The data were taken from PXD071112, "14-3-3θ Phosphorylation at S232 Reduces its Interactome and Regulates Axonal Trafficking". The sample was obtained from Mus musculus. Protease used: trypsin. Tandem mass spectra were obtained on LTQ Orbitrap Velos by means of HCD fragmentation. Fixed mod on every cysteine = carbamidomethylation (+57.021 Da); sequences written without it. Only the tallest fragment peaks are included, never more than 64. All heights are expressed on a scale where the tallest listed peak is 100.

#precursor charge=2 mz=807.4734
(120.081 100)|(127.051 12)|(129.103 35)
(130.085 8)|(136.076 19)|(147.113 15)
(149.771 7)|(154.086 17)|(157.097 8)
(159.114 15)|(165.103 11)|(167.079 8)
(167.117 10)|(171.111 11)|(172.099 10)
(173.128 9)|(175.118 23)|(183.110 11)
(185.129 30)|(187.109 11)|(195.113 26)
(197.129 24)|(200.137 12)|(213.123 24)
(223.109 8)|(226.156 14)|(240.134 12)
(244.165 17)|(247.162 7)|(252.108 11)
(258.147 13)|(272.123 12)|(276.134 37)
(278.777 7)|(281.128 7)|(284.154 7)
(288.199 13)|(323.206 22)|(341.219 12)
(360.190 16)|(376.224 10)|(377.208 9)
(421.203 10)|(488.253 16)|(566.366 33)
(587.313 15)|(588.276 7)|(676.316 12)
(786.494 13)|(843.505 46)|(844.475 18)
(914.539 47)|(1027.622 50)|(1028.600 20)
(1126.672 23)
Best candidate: (ac)-GLFQVLAGGTVLQLR (fairly high)
Modified residues: acetylation on the N-terminus | Calculated mass: 1612.9301 Da | Error: +1.3 ppm | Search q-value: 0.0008 | Protein's organism: Mus musculus | Neutral mass: 1612.932 Da | Order not fixed by the main ion series: G1-L2, G9-Q13
Fragment ions:
m/z 120.081: imm. F
m/z 175.118: y1
m/z 185.129: a2
m/z 195.113: b2-H2O
m/z 213.123: b2
m/z 276.134: int FQ
m/z 288.199: y2
m/z 341.219: int QVL
m/z 360.190: b3
m/z 488.253: b4
m/z 587.313: b5
m/z 786.494: y7
m/z 843.505: y8
m/z 914.539: y9
m/z 1027.622: y10
m/z 1126.672: y11